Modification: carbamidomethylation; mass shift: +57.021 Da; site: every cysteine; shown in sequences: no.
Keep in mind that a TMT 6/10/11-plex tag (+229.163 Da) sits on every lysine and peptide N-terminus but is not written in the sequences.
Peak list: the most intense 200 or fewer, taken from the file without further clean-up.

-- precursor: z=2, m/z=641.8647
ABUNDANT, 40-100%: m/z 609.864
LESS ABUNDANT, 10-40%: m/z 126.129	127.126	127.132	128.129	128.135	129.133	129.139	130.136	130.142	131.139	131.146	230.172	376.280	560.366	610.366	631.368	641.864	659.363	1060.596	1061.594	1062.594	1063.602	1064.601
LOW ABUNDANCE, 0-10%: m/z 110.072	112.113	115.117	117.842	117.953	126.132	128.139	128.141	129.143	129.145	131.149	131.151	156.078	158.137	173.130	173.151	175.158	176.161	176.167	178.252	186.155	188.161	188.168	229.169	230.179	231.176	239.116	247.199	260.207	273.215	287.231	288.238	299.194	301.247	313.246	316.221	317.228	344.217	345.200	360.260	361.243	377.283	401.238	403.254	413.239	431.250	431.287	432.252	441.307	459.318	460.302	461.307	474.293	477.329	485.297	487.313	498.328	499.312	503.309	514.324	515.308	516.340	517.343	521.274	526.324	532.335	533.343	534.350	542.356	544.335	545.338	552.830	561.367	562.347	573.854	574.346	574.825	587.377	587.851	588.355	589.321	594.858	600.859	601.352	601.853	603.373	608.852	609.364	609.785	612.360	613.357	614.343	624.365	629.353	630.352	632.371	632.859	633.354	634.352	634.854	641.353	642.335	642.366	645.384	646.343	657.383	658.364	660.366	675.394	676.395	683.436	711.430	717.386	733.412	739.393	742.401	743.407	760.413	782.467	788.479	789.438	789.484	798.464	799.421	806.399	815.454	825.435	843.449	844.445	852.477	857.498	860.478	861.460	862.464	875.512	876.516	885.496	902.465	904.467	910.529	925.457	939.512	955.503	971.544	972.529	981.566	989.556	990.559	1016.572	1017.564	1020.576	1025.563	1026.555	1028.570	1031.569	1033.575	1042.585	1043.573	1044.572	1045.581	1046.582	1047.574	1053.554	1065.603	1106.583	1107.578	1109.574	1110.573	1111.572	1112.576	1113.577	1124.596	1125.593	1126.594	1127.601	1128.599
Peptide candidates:
  NSLDM[Oxidation]TK (confidence 99%)
Mods: oxidation on M5
Calculated monoisotopic mass: 1281.7004 Da
Order taken from the database: none
Fragment annotation: 609.864: prec-CH4SO^2, 659.363: b(4), 230.172: cleaved tag, 131.146: reporter ion, 126.129: reporter ion, 129.133: reporter ion, 129.139: reporter ion, 376.280: y(1), 610.366: prec-CH4SO^2 iso1, 128.135: reporter ion, 560.366: y(3)-CH4SO, 130.136: reporter ion, 641.864: prec^2, 631.368: a(4), 130.142: reporter ion, 131.139: reporter ion, 127.132: reporter ion, 127.126: reporter ion, 128.129: reporter ion, 431.250: b(2), 344.217: b(1), 675.394: y(4)-CH4SO, 875.512: y(6)-CH4SO, 477.329: y(2), 544.335: b(3), 516.340: a(3), 403.254: a(2), 316.221: a(1), 460.302: y(2)-NH3, 788.479: y(5)-CH4SO, 742.401: b(5)-CH4SO, 843.449: b(6)-CH4SO, 660.366: b(4) iso1, 642.366: prec^2 iso1, 624.365: y(3), 561.367: y(3)-CH4SO iso1, 632.371: a(4) iso1, 413.239: b(2)-H2O, 739.393: y(4), 526.324: b(3)-H2O, 676.395: y(4)-CH4SO iso1, 939.512: y(6), 876.516: y(6)-CH4SO iso1, 632.859: prec-H2O^2, 377.283: y(1) iso1, 231.176: cleaved tag iso1, 126.132: reporter ion, 131.149: reporter ion, 852.477: y(5), 806.399: b(5), 461.307: y(2)-NH3 iso1, 517.343: a(3) iso1, 432.252: b(2) iso1, 844.445: b(6)-CH4SO iso1, 129.143: reporter ion, 545.338: b(3) iso1, 129.145: reporter ion, 128.139: reporter ion, 459.318: y(2)-H2O, 789.484: y(5)-CH4SO iso1, 131.151: reporter ion, 128.141: reporter ion, 743.407: b(5)-CH4SO iso1

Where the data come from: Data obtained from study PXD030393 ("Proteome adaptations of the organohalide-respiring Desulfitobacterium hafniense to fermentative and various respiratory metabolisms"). organism=Desulfitobacterium hafniense DCB-2. Sample conditions: strain: DCB-2; material: cells; extract: OFF-Gel peptide fraction; fraction: 05. Digest: trypsin. Instrument = Orbitrap Fusion Lumos; fragmentation = HCD.